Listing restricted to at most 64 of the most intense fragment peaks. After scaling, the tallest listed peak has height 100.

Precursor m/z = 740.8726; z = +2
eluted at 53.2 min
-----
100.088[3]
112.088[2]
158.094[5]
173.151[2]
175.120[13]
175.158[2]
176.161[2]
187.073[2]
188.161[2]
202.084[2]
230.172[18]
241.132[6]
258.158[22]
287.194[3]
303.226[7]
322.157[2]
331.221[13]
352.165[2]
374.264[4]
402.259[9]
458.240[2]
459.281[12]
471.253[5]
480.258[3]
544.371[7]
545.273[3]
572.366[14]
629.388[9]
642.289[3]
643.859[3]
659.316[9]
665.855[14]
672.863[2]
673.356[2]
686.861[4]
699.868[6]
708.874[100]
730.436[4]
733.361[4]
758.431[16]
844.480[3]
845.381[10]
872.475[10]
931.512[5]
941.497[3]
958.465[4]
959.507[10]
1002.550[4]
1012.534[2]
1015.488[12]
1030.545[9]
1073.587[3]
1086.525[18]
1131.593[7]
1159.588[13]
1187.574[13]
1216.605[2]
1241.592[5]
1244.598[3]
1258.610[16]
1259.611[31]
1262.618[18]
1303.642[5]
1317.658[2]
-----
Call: (+229.16)-TAGLGENSAEM(+15.99)R 0.99
Modifications: a TMT 6/10/11-plex tag on the N-terminus and oxidation on M11; Formula: C56[13C]4H102N17[15N]O23S; Share of listed intensity explained: 69%; Bond coverage: 11 of 11; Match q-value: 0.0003; Source protein: Acetate kinase (ackA, B8FRT2); Position in protein: 329-340; Protein's organism: Desulfitobacterium hafniense; Neutral mass: 1479.731 Da; Termini: one end was not made by the enzyme
Labelled peaks: 175.12 = y1 | 322.16 = y2 | 331.22 = b1 | 402.26 = b2 | 459.28 = b3 | 572.37 = b4 | 629.39 = b5 | 758.43 = b6 | 872.48 = b7 | 959.51 = b8 | 1030.55 = b9 | 1159.59 = b10 | 158.09 = y1-NH3 | 258.16 = y2-CH4SO | 458.24 = y4-CH4SO | 545.27 = y5-CH4SO | 659.32 = y6-CH4SO | 845.38 = y8-CH4SO | 958.47 = y9-CH4SO | 1015.49 = y10-CH4SO | 1086.53 = y11-CH4SO | 941.50 = b8-H2O | 1012.53 = b9-H2O | 303.23 = a1 | 374.26 = a2 | 544.37 = a4 | 730.44 = a6 | 844.48 = a7 | 931.51 = a8 | 1002.55 = a9 | 1131.59 = a10 | 708.87 = precursor-CH4SO 2+ | 112.09 = immonium R-NH3 | 230.17 = intact tag

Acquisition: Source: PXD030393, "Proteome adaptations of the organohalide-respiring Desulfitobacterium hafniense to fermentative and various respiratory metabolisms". The sample was prepared from Desulfitobacterium hafniense DCB-2. Conditions of this sample: strain: DCB-2; material: cells; extract: OFF-Gel peptide fraction; fraction: 02. The protein sample was treated with trypsin for digestion. The fragmentation method was HCD, and the measurements were made on Orbitrap Fusion Lumos.